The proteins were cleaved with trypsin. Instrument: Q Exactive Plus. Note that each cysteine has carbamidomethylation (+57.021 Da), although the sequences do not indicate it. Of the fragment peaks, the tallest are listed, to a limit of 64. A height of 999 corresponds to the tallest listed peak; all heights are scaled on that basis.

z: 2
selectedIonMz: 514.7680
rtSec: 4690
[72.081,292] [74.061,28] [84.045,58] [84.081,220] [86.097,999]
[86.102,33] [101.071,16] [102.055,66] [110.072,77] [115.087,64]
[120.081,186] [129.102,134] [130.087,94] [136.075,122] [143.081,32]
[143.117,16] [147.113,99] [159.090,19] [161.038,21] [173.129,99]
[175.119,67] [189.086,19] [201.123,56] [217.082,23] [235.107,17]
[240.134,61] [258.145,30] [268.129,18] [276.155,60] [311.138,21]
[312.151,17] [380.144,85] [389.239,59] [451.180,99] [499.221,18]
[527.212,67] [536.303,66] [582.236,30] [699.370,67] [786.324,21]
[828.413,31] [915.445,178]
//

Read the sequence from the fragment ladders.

Neutral precursor mass: 1027.521 Da, from m/z 514.7680 at charge 2+.

y-ion ladder, read starting at the C-terminus, from H2O plus a proton (19.018):
y1 147.113: +128.095 = K
y2 276.155: +129.042 = E
y3 389.239: +113.084 = L/I
y4 536.303: +147.064 = F
y5 699.370: +163.067 = Y
y6 828.413: +129.043 = E
y7 915.445: +87.032 = S
Gap from the last y ion to MH+: 113.08 = L/I

The matching peptide is ISEYFIEK; 1027.523 Da is its calculated mass. Telling L from I takes more than these masses.

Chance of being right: 0.99
Marked peaks:
imm. E-H2O 84.045
imm. K-NH3 84.081
imm. L/I 86.097
imm. E 102.055
imm. F 120.081
y1-H2O+ 129.102
y1-NH3+ 130.087
imm. Y 136.075
y1+ 147.113
a2+ 173.129
int SE-CO 189.086
b2+ 201.123
int SE 217.082
y2-H2O+ 258.145
y2+ 276.155
int YF 311.138
int SEY 380.144
y3+ 389.239
int SEYF 527.212
y4+ 536.303
y5+ 699.370
y6+ 828.413
y7+ 915.445